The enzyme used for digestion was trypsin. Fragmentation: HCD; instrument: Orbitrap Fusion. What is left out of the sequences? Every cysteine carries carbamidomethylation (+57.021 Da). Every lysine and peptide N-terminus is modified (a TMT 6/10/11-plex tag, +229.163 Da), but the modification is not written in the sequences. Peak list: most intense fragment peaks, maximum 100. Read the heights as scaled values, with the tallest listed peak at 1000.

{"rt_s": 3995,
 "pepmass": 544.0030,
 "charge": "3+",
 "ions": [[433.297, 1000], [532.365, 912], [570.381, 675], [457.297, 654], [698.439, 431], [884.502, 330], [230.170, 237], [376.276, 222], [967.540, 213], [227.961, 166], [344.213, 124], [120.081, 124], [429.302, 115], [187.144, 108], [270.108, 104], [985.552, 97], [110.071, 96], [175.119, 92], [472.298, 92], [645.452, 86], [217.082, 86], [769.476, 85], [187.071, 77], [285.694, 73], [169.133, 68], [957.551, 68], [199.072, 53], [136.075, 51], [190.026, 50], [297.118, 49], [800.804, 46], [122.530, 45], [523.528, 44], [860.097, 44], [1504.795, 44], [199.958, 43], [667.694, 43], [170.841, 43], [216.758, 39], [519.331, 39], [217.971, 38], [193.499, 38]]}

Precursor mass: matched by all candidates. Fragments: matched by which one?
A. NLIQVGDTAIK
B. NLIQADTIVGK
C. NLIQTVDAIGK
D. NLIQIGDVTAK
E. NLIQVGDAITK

B.

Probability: 0.99
Fragment assignments: {"187.071": "int(AD)", "199.072": "int(DT-H2O)", "217.082": "int(DT)", "230.170": "cleaved tag", "344.213": "b1+", "376.276": "y1+", "429.302": "a2+", "433.297": "y2+", "457.297": "b2+", "532.365": "y3+", "570.381": "b3+", "645.452": "y4+", "698.439": "b4+", "769.476": "b5+", "884.502": "b6+", "957.551": "a7+", "967.540": "b7-H2O+", "985.552": "b7+"}